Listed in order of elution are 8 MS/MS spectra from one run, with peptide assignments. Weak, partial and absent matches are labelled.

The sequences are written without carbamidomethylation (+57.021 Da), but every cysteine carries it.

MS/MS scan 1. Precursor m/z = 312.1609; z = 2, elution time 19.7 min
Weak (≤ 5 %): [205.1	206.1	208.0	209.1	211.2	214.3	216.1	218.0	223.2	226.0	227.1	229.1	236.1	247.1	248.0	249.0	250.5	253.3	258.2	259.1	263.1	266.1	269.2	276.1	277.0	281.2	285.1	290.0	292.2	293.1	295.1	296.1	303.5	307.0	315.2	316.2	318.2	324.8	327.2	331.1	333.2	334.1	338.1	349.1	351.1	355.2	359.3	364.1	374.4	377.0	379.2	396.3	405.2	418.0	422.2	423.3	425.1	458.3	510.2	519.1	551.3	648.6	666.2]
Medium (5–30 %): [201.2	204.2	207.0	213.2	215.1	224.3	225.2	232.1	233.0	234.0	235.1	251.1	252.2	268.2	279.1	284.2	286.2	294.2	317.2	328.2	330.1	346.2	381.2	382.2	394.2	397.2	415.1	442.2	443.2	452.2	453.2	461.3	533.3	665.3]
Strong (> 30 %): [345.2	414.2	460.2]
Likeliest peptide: no reliable match

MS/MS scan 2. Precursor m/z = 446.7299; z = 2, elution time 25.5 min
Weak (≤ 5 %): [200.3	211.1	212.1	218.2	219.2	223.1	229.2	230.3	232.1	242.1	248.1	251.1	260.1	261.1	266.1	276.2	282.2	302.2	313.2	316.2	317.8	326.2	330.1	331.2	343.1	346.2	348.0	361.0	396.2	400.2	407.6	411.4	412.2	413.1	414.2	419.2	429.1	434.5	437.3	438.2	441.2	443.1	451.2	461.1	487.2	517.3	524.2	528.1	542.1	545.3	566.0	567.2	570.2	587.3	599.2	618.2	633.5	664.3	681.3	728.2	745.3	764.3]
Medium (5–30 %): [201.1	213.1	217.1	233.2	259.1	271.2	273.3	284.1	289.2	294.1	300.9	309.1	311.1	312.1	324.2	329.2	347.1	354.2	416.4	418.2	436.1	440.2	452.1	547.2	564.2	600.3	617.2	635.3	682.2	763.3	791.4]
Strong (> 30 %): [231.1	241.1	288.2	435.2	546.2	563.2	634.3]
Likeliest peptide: EEAQFIR - high, 85%
Fragment assignments: 231.1 a2, 241.1 b2-H2O, 259.1 b2, 271.2 y2-NH3, 288.2 y2, 312.1 b3-H2O, 418.2 y3-NH3, 419.2 y3-NH3 iso1, 435.2 y3, 436.1 y3 iso1, 440.2 b4-H2O, 441.2 b4-H2O iso1, 546.2 y4-NH3, 547.2 y4-NH3 iso1, 563.2 y4, 564.2 y4 iso1, 617.2 y5-NH3, 618.2 y5-NH3 iso1, 634.3 y5, 635.3 y5 iso1, 745.3 y6-H2O

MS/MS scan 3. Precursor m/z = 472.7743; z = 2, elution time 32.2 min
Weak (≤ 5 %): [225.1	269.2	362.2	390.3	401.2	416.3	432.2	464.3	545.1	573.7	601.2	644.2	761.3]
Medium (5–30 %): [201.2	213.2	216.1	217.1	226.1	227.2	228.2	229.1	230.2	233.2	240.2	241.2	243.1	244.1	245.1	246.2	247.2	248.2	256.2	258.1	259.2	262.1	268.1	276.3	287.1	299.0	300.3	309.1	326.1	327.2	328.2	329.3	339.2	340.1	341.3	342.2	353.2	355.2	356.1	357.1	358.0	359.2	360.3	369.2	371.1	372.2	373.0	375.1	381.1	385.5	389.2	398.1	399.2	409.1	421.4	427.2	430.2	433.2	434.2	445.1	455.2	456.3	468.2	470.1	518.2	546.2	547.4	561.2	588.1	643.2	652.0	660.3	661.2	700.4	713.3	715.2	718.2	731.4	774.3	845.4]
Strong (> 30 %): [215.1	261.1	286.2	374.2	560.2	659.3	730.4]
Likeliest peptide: DVAVSVLNK - moderate, 70%
Fragment assignments: 215.1 b2, 243.1 y2-H2O, 244.1 y2-NH3, 258.1 a3, 261.1 y2, 268.1 b3-H2O, 286.2 b3, 374.2 y3, 375.1 y3 iso1, 560.2 y5, 561.2 y5 iso1, 659.3 y6, 660.3 y6 iso1, 730.4 y7, 731.4 y7 iso1

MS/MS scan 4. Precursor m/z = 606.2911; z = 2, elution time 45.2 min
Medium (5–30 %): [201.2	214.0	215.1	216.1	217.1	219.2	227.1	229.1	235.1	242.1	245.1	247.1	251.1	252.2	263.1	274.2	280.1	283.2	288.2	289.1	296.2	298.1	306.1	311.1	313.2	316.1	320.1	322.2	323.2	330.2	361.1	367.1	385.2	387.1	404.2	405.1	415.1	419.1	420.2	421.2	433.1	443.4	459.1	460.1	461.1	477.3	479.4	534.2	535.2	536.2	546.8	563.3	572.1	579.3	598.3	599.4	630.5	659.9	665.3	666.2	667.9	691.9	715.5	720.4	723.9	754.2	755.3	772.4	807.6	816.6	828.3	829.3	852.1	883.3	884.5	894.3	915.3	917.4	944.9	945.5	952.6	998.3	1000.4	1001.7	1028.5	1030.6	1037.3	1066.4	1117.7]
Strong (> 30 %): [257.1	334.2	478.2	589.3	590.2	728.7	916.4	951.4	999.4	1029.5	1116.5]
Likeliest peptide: no peptide assigned

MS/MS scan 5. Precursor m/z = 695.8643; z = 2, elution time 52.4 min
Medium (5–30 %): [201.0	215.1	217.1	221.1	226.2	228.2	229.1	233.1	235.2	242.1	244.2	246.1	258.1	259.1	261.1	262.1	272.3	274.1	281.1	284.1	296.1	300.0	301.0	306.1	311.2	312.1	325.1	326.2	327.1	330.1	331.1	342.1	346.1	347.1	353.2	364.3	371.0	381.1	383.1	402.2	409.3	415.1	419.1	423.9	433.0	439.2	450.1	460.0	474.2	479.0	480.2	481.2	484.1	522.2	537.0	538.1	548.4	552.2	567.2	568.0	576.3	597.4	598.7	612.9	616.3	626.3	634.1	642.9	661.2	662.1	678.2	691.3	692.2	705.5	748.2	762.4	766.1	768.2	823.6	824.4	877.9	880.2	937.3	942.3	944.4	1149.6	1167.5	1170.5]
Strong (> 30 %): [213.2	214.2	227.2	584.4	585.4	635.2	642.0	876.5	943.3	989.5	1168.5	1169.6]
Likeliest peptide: AGLCIQLSMLER - moderate, 65%
Fragment assignments: 242.1 b3, 402.2 b4, 548.4 y4, 626.3 b6-NH3, 635.2 y5, 748.2 y6, 876.5 y7, 989.5 y8, 1149.6 y9

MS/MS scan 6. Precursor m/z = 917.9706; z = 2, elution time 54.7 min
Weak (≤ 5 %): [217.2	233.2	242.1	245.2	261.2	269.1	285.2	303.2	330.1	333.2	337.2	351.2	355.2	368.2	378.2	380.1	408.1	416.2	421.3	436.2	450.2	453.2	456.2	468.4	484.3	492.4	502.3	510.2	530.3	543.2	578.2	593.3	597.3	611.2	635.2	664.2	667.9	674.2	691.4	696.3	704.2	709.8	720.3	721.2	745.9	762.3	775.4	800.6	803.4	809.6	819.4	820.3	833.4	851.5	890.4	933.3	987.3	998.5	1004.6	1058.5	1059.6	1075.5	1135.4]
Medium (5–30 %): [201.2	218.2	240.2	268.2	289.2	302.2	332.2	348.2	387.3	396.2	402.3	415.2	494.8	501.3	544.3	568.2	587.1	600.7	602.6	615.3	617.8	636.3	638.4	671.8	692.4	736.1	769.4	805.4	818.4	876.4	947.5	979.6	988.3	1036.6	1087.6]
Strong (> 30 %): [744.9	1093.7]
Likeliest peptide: no peptide assigned

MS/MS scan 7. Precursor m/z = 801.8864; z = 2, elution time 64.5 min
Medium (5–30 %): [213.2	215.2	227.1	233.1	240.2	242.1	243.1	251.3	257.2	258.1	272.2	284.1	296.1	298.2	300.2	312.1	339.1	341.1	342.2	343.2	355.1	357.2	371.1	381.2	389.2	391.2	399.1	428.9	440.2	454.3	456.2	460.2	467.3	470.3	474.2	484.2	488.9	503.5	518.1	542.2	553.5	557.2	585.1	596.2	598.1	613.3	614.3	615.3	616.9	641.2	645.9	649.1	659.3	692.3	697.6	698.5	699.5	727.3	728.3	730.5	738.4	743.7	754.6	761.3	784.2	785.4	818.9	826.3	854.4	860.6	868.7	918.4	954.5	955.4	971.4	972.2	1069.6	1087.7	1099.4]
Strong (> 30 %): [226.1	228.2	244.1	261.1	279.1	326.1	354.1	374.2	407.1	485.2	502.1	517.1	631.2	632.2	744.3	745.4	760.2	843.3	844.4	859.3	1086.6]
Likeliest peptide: no peptide assigned

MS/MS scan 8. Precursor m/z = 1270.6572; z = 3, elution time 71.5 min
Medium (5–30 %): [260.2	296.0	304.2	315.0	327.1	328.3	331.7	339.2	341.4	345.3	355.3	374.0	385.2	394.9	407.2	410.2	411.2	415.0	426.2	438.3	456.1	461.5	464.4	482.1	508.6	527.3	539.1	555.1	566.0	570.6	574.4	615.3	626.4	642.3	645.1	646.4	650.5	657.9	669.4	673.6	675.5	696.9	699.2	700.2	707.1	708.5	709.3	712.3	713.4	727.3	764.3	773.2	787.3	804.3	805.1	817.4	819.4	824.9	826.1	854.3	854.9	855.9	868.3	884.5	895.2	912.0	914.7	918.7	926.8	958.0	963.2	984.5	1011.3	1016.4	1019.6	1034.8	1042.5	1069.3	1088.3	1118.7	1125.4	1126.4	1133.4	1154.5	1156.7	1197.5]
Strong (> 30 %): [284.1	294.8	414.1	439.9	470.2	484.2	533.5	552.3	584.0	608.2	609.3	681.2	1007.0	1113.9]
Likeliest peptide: none found

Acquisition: This sample is of Bacillus subtilis subsp. subtilis NCIB 3610 = ATCC 6051 = DSM 10 origin. Conditions of this sample: strain: NCIB 3610; material: pellicle biofilm cells; time: 32 h. Cleavage enzyme: trypsin. The method of fragmentation was HCD. Fragment m/z values are accurate only to about 0.5.